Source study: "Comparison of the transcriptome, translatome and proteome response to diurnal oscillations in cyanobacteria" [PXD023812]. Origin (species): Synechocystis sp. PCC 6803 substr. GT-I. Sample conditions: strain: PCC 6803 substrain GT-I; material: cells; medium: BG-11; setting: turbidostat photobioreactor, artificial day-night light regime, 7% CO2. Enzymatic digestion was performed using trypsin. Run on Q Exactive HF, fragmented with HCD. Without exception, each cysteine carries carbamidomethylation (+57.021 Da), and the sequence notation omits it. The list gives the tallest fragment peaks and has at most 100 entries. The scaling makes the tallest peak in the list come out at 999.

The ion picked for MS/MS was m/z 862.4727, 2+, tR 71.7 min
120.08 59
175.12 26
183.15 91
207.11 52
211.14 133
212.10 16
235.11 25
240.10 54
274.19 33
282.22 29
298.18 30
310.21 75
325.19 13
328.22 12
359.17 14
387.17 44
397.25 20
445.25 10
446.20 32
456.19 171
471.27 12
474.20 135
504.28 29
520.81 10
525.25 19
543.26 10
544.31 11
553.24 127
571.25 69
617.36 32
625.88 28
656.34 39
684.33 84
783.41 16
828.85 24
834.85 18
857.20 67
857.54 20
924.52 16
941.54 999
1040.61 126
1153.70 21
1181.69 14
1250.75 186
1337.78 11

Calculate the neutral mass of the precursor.
Neutral mass: 1722.931 Da; formula: (m/z − 1.00728) × 2.

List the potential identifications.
{"(-17.03)-QQFSPLVPNIITEVR": "99%"}

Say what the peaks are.
120.08 (imm(F)), 175.12 (y1), 183.15 (internal PL-CO), 207.11 (internal FS-CO), 211.14 (internal PL), 212.10 (a2), 235.11 (internal FS), 240.10 (b2), 274.19 (y2), 298.18 (internal SPL), 310.21 (internal PLV), 325.19 (internal PNI), 328.22 (internal IIT), 359.17 (a3), 387.17 (b3), 397.25 (internal SPLV), 445.25 (internal FSPL), 446.20 (a4), 456.19 (b4-H2O), 471.27 (y8²⁺), 474.20 (b4), 504.28 (y4), 520.81 (y9²⁺), 543.26 (a5), 553.24 (b5-H2O), 571.25 (b5), 617.36 (y5), 625.88 (y11²⁺), 656.34 (a6), 684.33 (b6), 783.41 (b7), 924.52 (y8-NH3), 941.54 (y8), 1040.61 (y9), 1153.70 (y10), 1250.75 (y11), 1337.78 (y12)

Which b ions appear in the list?
b2, b3, b4, b5, b6 and b7.

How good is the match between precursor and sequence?
The calculated m/z equals 862.4725; accordingly, the error equals +0.2 ppm.

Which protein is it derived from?
Slr0670 protein (slr0670, P72937), residues 221 to 235.

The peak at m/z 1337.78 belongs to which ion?
The ion at m/z 1337.78 is y12, corresponding to the last 12 residues (SPLVPNIITEVR), charge 1+.